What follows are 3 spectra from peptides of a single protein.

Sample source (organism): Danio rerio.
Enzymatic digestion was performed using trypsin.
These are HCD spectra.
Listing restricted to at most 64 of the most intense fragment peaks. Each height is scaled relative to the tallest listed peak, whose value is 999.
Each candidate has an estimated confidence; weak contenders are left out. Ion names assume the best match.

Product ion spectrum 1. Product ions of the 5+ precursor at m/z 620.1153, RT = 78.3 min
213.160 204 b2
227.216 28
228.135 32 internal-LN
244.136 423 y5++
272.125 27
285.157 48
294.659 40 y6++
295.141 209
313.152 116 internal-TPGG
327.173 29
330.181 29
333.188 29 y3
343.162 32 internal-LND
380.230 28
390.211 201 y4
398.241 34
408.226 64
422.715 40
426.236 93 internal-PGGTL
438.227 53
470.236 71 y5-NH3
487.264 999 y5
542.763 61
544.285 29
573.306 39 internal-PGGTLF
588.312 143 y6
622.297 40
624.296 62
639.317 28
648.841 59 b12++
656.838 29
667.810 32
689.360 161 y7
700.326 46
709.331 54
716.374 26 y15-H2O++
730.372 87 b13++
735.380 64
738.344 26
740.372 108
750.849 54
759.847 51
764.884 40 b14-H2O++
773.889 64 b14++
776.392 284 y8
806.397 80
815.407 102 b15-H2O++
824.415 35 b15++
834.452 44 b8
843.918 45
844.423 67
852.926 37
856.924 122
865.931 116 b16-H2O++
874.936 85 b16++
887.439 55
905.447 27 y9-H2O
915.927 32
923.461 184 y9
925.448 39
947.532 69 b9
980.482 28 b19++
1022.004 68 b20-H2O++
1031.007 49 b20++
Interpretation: VILNDAAHLPHDYSTTPGGTLFSTTPGGTR, probability 99%

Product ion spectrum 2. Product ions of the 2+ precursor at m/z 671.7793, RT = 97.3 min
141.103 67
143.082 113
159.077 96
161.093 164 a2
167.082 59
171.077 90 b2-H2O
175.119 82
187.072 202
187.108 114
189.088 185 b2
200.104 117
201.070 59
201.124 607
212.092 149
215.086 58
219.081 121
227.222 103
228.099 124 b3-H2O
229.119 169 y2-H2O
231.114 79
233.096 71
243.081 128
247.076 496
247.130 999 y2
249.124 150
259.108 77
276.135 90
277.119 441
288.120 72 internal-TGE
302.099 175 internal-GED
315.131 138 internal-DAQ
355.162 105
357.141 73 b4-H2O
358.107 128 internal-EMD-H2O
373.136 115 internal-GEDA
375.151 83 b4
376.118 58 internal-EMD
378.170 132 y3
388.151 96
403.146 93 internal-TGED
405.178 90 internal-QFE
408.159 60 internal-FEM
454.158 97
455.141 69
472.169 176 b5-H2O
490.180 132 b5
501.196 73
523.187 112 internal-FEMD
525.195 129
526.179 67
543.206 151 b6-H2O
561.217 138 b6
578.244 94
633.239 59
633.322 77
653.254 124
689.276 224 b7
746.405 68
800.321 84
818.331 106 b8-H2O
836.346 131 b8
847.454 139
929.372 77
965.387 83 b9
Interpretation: STGEDAQFEMDI, probability 99%

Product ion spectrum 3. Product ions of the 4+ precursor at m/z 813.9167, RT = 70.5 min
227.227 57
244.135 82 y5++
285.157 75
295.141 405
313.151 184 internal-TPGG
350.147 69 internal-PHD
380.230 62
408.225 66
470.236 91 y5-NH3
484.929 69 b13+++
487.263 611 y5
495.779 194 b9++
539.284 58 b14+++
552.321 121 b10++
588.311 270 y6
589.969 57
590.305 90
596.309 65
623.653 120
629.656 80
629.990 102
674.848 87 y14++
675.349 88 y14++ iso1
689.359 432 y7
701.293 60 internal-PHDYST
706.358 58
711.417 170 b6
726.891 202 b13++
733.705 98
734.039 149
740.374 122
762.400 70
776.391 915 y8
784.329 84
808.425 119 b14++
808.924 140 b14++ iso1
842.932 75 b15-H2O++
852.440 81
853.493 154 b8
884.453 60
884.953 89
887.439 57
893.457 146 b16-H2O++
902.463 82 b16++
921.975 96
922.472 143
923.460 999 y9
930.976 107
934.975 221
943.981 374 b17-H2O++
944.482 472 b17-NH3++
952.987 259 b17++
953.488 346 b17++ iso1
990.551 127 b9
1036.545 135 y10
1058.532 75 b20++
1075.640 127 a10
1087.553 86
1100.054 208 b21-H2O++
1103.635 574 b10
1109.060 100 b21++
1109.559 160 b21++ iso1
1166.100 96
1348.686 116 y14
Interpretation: RVILNDAAHLPHDYSTTPGGTLFSTTPGGTR, probability 99%

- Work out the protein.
  Eukaryotic translation initiation factor 4E-binding protein 1 (eif4ebp1, Q6PFS8).

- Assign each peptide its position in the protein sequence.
  RVILNDAAHLPHDYSTTPGGTLFSTTPGGTR (18-48), VILNDAAHLPHDYSTTPGGTLFSTTPGGTR (19-48), STGEDAQFEMDI (109-120).

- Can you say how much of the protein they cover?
  Of the 120 residues in the protein, the peptides cover 43, or 36%.